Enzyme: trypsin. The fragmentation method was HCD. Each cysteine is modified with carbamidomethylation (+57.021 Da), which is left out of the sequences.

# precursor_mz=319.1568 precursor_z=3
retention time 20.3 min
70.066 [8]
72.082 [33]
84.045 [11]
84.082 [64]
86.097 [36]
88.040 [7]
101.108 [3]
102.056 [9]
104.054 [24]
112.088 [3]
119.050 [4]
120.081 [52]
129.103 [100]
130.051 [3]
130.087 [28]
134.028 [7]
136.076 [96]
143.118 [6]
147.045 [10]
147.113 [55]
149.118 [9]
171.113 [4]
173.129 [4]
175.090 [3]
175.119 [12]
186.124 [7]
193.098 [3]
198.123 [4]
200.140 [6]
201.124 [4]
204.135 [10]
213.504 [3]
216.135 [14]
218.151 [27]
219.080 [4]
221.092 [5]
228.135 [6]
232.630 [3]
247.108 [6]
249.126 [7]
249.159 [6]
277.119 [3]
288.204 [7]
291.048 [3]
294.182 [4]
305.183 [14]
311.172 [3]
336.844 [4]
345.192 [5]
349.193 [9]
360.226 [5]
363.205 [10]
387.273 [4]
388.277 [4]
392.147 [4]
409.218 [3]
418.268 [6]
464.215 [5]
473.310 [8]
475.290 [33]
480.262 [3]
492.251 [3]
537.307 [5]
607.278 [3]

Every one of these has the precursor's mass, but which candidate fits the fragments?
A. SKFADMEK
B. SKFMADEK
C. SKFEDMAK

C, that is, SKFEDMAK. b and y ion matches: 3 for A, 3 for B and 8 for C.

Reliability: 98%
Ion assignments: 84.05 imm. E-H2O, 84.08 imm. K-NH3, 88.04 imm. D, 101.11 imm. K, 102.06 imm. E, 104.05 imm. M, 120.08 imm. F, 129.10 y1-H2O, 130.09 y1-NH3, 147.11 y1, 198.12 b2-H2O, 200.14 y2-H2O, 201.12 y2-NH3, 216.14 b2, 218.15 y2, 345.19 b3-H2O, 349.19 y3, 363.21 b3, 392.15 internal FED, 464.22 y4, 492.25 b4, 607.28 b5